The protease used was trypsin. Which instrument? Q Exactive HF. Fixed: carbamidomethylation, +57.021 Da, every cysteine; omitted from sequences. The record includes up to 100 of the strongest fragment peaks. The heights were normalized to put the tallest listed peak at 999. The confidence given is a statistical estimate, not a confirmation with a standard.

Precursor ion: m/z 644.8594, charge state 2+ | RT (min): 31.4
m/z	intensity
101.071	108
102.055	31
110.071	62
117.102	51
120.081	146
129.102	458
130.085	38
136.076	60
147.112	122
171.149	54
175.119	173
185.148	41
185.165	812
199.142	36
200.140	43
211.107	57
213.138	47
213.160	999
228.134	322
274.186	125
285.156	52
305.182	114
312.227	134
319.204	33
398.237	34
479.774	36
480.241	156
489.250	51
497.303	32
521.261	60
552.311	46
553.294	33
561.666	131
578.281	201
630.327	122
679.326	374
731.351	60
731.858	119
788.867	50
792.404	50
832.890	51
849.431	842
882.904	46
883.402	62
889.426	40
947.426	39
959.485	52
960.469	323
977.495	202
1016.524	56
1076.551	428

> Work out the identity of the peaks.
m/z 101.071: imm Q
m/z 102.055: imm E
m/z 129.102: y1-H2O
m/z 130.085: y1-NH3
m/z 147.112: y1
m/z 171.149: VV-CO internal
m/z 185.165: a2
m/z 199.142: VV internal
m/z 200.140: VQ-CO internal
m/z 213.160: b2
m/z 228.134: VQ internal
m/z 285.156: VQG internal
m/z 305.182: y3
m/z 312.227: b3
m/z 398.237: VQGI internal
m/z 480.241: y10-H2O++
m/z 489.250: y10++
m/z 497.303: b5
m/z 521.261: y5
m/z 578.281: y6
m/z 679.326: y7
m/z 792.404: y8
m/z 849.431: y9
m/z 959.485: y10-H2O
m/z 960.469: y10-NH3
m/z 977.495: y10
m/z 1076.551: y11

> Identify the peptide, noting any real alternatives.
IVVQGITGSEGTK, probability 0.99